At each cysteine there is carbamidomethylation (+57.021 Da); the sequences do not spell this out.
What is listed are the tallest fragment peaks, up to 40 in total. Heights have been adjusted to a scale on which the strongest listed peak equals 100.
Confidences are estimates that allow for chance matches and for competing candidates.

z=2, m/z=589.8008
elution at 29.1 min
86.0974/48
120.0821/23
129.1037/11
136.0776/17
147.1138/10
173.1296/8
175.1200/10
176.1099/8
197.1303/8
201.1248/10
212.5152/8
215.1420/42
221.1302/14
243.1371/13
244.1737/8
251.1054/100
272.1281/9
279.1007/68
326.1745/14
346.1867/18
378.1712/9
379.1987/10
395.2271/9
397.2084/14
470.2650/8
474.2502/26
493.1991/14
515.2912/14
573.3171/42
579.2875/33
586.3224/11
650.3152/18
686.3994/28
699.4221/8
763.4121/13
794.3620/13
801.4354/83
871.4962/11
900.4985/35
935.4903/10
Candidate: DYVDIVQGNR [99%]
Theoretical neutral mass: 1177.5728 Da
Matched intensity: 58%
Bond coverage: 7 of 9
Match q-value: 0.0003
Neutral mass: 1177.587 Da
Fragment annotation: a2 at 251.1054 | y7 at 801.4354 | b2 at 279.1007 | imm L/I at 86.0974 | y5 at 573.3171 | y8 at 900.4985 | y6 at 686.3994 | y4 at 474.2502 | y3 at 346.1867 | imm Y at 136.0776 | b4 at 493.1991 | y1 at 175.1200 | b3 at 378.1712

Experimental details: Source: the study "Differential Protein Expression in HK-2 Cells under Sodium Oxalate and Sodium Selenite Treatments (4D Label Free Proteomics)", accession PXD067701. Species sampled: Homo sapiens. Recorded for this sample: strain: HK-2; material: cells. Protein digestion was performed with trypsin. Mass spectrometer Q Exactive, fragmentation HCD.